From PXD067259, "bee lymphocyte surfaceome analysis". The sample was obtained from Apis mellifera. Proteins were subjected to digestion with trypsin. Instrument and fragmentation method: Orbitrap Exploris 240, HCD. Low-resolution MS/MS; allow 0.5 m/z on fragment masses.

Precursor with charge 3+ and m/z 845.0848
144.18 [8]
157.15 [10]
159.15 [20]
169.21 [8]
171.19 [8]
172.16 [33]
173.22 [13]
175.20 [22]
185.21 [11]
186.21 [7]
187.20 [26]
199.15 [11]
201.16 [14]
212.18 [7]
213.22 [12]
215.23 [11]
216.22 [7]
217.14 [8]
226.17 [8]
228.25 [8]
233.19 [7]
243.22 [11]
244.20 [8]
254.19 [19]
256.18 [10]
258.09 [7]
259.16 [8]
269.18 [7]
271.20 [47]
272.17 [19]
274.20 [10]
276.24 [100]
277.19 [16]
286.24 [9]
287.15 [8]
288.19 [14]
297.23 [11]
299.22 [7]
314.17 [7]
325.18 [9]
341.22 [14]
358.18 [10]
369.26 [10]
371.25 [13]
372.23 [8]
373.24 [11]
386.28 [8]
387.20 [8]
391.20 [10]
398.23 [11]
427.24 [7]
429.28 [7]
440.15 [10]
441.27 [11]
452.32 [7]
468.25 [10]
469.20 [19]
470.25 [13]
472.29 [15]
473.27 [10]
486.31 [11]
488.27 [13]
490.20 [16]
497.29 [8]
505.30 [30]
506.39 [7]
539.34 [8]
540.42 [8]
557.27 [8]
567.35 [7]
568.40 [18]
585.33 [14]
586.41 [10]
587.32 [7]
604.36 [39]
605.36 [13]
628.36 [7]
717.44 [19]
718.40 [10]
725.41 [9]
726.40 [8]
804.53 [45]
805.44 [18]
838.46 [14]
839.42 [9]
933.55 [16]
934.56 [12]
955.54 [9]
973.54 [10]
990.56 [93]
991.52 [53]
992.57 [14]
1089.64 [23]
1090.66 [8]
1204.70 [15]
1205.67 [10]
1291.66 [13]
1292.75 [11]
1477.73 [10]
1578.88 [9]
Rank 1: NGVSGAVASLVTGESDVGESLVNDTR - confident, 99%
Calculated monoisotopic mass: 2532.2304 Da; Error: +0.9 ppm; Share of listed intensity explained: 59%; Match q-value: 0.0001; Species: Apis mellifera
Annotated peaks: 144.18 = a2; 157.15 = y1-H2O; 172.16 = b2; 175.20 = y1; 243.22 = a3; 254.19 = b3-NH3; 271.20 = b3; 276.24 = y2; 341.22 = b4-NH3; 358.18 = b4; 373.24 = y3-H2O; 391.20 = y3; 398.23 = b5-NH3; 468.25 = b6-H2O; 486.31 = b6; 488.27 = y4-NH3; 505.30 = y4; 506.39 = y4 M+1; 567.35 = b7-H2O; 585.33 = b7; 604.36 = y5; 605.36 = y5 M+1; 628.36 = a8; 717.44 = y6; 718.40 = y6 M+1; 725.41 = b9-H2O; 804.53 = y7; 805.44 = y7 M+1; 838.46 = b10-H2O; 933.55 = y8; 934.56 = y8 M+1; 955.54 = b11; 973.54 = y9-NH3; 990.56 = y9; 991.52 = y9 M+1; 1089.64 = y10; 1090.66 = y10 M+1; 1204.70 = y11; 1205.67 = y11 M+1; 1291.66 = y12; 1292.75 = y12 M+1; 1477.73 = y14; 1578.88 = y15